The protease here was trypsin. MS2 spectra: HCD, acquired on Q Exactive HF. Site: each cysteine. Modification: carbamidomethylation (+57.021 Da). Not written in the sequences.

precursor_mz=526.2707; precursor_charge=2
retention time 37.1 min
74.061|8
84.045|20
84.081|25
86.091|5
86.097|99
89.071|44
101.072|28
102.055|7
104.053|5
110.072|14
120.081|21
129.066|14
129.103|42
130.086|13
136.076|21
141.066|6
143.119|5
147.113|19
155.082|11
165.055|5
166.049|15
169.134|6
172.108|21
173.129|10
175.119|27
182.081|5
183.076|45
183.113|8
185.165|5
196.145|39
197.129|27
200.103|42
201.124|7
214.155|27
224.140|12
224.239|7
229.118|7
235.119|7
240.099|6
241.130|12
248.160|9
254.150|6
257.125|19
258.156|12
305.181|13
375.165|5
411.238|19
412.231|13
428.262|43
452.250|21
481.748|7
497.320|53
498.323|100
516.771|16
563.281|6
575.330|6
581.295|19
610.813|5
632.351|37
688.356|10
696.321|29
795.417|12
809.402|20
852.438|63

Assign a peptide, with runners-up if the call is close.
  AQGYGFPGVR: high, 99%

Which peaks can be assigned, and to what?
84.045 immonium Q-NH3 | 101.072 immonium Q | 120.081 immonium F | 136.076 immonium Y | 172.108 a2+ | 175.119 y1+ | 183.076 b2-NH3+ | 200.103 b2+ | 240.099 b3-NH3+ | 254.150 int(PGV) | 257.125 b3+ | 411.238 y4-NH3+ | 428.262 y4+ | 575.330 y5+ | 632.351 y6+ | 795.417 y7+ | 852.438 y8+

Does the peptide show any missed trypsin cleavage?
No site was missed.

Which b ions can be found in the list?
b2 and b3.

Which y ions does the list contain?
y1, y4, y5, y6, y7 and y8.